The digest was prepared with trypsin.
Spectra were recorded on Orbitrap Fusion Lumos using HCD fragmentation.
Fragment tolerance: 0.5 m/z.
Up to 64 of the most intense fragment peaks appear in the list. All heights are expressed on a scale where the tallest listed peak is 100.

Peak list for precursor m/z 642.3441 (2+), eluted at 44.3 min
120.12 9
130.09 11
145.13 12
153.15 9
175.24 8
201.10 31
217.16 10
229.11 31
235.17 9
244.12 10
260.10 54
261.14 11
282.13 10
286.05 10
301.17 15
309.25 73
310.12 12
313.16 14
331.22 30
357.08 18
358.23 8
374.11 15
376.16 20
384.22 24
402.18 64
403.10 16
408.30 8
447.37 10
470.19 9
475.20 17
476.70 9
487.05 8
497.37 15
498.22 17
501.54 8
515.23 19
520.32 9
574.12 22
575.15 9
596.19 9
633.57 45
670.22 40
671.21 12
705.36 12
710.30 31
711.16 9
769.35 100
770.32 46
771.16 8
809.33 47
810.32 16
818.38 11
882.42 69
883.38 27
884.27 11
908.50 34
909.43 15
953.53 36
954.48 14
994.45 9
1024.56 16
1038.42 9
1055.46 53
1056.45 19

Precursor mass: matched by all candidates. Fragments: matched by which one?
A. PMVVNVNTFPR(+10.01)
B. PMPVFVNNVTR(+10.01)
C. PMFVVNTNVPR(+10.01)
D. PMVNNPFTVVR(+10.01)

Candidate C: PMFVVNTNVPR(+10.01). The counts of b and y ions that match are 3 for A, 5 for B, 10 for C and 2 for D.

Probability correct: 99%
Fragment assignments:
282.13: y2
596.19: y5
710.30: y6
809.33: y7
908.50: y8
1055.46: y9
229.11: b2
376.16: b3
475.20: b4
574.12: b5
670.22: b6-H2O
201.10: a2
633.57: parent-H2O^2
120.12: imm(F)
575.15: b5 M+1
671.21: b6-H2O M+1
711.16: y6 M+1
810.32: y7 M+1
909.43: y8 M+1
1056.45: y9 M+1